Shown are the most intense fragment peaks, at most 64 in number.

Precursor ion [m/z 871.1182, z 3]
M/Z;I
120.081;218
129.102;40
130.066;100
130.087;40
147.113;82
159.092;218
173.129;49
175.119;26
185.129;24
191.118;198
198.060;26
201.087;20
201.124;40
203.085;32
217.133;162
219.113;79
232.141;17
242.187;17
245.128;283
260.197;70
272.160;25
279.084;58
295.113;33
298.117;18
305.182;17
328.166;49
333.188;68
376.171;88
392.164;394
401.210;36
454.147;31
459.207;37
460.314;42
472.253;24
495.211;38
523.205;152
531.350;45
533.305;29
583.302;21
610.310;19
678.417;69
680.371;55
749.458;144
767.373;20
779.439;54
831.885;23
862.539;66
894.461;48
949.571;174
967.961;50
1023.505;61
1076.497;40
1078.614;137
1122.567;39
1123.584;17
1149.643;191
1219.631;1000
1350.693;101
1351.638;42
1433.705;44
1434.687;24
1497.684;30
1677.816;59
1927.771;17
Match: AFDDDRKVEWSLAESLAFASILK [confident, 99%]
PTMs: none | Formula: C119H183N29O37 | Monoisotopic mass: 2610.3330 Da | Precursor error: -0.1 ppm | Explained intensity: 35% | Cleavages seen: 12 of 22 | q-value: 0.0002 | From protein: 2-oxoglutarate dehydrogenase E1 component (odhA, P23129) | Position in protein: 588-610 | Observed mass: 2610.333 Da
Ion assignments:
120.081	immonium F
129.102	y_1-H2O
130.087	y_1-NH3
147.113	y_1
159.092	immonium W
191.118	a_2
219.113	b_2
242.187	y_2-H2O
260.197	y_2
272.160	internal SLA
460.314	y_4
531.350	y_5
678.417	y_6
749.458	y_7
767.373	b_13^2+
831.885	b_14^2+
862.539	y_8
949.571	y_9
1076.497	b_9
1078.614	y_10
1149.643	y_11

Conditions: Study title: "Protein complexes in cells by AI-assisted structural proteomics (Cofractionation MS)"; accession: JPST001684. Source species: Bacillus subtilis subsp. subtilis str. 168. Experimental condition: strain: 168. Protease for the digest: trypsin. Recorded on Q Exactive.